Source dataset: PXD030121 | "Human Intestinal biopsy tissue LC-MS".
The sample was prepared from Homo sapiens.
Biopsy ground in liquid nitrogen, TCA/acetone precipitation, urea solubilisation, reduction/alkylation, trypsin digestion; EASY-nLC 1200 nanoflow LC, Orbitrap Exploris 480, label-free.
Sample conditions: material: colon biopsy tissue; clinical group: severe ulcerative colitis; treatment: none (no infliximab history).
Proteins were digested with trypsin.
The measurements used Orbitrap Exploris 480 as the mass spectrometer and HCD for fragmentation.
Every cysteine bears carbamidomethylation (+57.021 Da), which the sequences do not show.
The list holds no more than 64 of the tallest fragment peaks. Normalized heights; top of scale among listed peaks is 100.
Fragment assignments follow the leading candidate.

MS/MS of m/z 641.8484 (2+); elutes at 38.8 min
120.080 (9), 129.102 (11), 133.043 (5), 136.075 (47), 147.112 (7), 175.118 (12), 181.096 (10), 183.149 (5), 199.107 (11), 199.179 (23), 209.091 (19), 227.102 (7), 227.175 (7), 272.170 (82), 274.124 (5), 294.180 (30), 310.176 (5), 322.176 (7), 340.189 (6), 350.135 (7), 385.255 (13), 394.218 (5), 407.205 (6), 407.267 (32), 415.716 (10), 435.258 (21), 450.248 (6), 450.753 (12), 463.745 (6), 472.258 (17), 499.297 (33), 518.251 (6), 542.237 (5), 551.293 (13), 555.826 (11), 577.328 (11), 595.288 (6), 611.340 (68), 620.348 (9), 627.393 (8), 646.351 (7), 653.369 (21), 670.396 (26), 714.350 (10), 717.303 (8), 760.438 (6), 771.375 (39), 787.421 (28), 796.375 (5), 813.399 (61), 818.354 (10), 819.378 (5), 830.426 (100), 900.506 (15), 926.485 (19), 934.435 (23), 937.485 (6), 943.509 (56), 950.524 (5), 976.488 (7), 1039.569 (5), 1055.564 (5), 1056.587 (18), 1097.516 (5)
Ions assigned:
133.043 C(cam) immonium
175.118 y1
199.107 a2
199.179 int II-CO
209.091 b2-H2O
227.102 b2
227.175 int II
272.170 y2
322.176 b3-H2O
340.189 b3
385.255 y3
407.205 y6-NH3²⁺
415.716 y6²⁺
435.258 b4-H2O
463.745 y7-NH3²⁺
472.258 y7²⁺
499.297 y4
577.328 y9²⁺
595.288 b5-H2O
653.369 y5-NH3
670.396 y5
813.399 y6-NH3
830.426 y6
926.485 y7-NH3
943.509 y7
1039.569 y8-NH3
1056.587 y8
Potential peptides: {"EPIICK(+43.01)NIPR": 0.90}
Formula: C55H95N17O16S | Theoretical neutral mass: 1281.6863 Da | Error: -3.2 ppm | Cleavages seen: 9 of 9 | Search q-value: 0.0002 | Protein match: Isocitrate dehydrogenase [NADP], mitochondrial (IDH2, P48735) | Protein positions: 150-159 | Precursor neutral mass: 1281.682 Da